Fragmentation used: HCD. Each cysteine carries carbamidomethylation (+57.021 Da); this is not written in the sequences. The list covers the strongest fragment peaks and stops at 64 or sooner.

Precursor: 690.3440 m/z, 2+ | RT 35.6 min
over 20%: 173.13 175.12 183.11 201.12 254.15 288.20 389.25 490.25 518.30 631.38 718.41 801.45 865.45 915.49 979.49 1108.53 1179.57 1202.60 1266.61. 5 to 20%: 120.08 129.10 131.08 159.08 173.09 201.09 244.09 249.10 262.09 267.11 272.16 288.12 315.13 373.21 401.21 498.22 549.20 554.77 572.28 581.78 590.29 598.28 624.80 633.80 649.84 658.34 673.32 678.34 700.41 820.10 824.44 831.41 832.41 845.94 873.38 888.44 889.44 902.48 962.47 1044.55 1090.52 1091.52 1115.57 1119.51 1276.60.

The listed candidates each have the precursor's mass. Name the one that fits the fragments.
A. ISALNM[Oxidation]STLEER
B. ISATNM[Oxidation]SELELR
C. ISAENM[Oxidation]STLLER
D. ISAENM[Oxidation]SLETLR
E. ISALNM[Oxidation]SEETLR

D: ISAENM[Oxidation]SLETLR. Ion matches (b and y): 10 for A, 11 for B, 15 for C, 18 for D and 13 for E.

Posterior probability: 99%
Interpreted peaks:
| m/z | ion |
|---|---|
| 175.12 | y1 |
| 288.20 | y2 |
| 389.25 | y3 |
| 518.30 | y4 |
| 631.38 | y5 |
| 718.41 | y6 |
| 865.45 | y7 |
| 979.49 | y8 |
| 490.25 | y8(2+) |
| 1108.53 | y9 |
| 554.77 | y9(2+) |
| 1179.57 | y10 |
| 590.29 | y10(2+) |
| 1266.61 | y11 |
| 633.80 | y11(2+) |
| 201.12 | b2 |
| 272.16 | b3 |
| 401.21 | b4 |
| 700.41 | y6-H2O |
| 801.45 | y7-CH4SO |
| 915.49 | y8-CH4SO |
| 962.47 | y8-NH3 |
| 1090.52 | y9-H2O |
| 1115.57 | y10-CH4SO |
| 581.78 | y10-NH3(2+) |
| 1202.60 | y11-CH4SO |
| 624.80 | y11-H2O(2+) |
| 183.11 | b2-H2O |
| 254.15 | b3-H2O |
| 498.22 | b5-NH3 |
| 173.13 | a2 |
| 373.21 | a4 |
| 131.08 | internal SA-CO |
| 159.08 | internal SA |
| 173.09 | internal AE-CO |
| 201.09 | internal AE |
| 244.09 | internal EN |
| 262.09 | internal NM[Oxidation] |
| 288.12 | internal SAE |
| 315.13 | internal AEN |